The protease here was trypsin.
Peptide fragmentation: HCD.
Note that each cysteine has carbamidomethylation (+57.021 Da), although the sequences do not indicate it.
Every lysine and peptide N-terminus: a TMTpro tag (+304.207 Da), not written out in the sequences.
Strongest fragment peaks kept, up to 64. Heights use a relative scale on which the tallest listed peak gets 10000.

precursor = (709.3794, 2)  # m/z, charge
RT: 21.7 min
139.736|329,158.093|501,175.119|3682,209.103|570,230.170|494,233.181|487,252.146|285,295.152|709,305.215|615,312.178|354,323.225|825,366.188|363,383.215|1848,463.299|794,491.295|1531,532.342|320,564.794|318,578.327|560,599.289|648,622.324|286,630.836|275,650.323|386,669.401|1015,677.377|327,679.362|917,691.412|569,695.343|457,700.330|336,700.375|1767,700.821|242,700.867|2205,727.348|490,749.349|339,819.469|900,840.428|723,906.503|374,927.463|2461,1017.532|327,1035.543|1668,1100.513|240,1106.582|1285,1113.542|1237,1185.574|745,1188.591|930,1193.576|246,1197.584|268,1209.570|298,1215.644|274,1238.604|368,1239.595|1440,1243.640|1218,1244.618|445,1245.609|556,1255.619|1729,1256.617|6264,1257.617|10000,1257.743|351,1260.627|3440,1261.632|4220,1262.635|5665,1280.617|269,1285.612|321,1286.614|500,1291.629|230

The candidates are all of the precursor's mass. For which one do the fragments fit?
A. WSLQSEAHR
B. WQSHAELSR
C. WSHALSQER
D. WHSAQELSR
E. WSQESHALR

The peptide is WSLQSEAHR (A).

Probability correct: 0.99
Fragment assignments: y1 = 175.119, y2 = 312.178, y3 = 383.215, y5 = 599.289, y6 = 727.348, y7 = 840.428, y8 = 927.463, b1 = 491.295, b2 = 578.327, b3 = 691.412, b4 = 819.469, b5 = 906.503, b6 = 1035.543, b7 = 1106.582, b8 = 1243.640, b8²⁺ = 622.324, y1-NH3 = 158.093, y2-NH3 = 295.152, y3-NH3 = 366.188, b6-H2O = 1017.532, a1 = 463.299, a8 = 1215.644, p-H2O²⁺ = 700.375, p-NH3²⁺ = 700.867, cleaved tag = 305.215